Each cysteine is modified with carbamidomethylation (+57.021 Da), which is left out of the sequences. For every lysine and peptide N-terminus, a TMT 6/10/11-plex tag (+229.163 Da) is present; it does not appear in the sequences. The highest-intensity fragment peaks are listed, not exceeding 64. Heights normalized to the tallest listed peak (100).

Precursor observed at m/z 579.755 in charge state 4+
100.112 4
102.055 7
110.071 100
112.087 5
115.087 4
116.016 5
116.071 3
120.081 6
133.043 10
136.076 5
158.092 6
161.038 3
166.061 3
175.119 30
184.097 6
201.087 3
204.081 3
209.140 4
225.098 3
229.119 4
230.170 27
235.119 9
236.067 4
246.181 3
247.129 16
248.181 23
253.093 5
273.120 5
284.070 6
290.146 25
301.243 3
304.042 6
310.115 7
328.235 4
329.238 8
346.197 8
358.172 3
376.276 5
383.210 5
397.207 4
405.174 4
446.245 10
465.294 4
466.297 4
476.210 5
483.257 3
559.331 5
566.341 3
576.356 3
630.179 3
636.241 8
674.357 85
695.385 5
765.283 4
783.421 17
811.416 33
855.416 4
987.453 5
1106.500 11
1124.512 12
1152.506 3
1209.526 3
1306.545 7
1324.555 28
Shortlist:
#1 VHTECCHGDLLECADDR [near certain, 99%]
Backbone bonds with an ion: 8 of 16
Source protein: Albumin (ALB, P02768)
Location: 265-281
Neutral mass: 2314.991 Da
Annotated peaks:
- 102.055: imm(E)
- 110.071: imm(H)
- 112.087: imm(R-NH3)
- 133.043: imm(C(cam))
- 158.092: y1-NH3
- 175.119: y1
- 230.170: tag ion
- 273.120: y2-NH3
- 290.146: y2
- 301.243: a1
- 310.115: y5-NH3++
- 329.238: b1
- 405.174: y3
- 466.297: b2
- 476.210: y4
- 636.241: y5
- 765.283: y6

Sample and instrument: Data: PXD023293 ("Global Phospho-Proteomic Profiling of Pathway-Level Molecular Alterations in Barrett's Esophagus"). The sample was obtained from Homo sapiens. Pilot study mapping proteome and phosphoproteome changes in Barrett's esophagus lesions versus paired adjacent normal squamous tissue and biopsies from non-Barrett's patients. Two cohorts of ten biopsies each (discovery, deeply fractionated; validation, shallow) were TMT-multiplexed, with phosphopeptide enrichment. The proteins underwent trypsin digestion. For these measurements the instrument was Q Exactive HF-X. These are deconvoluted peaks, so an ion of higher charge, the precursor included, can appear at its 1+ m/z.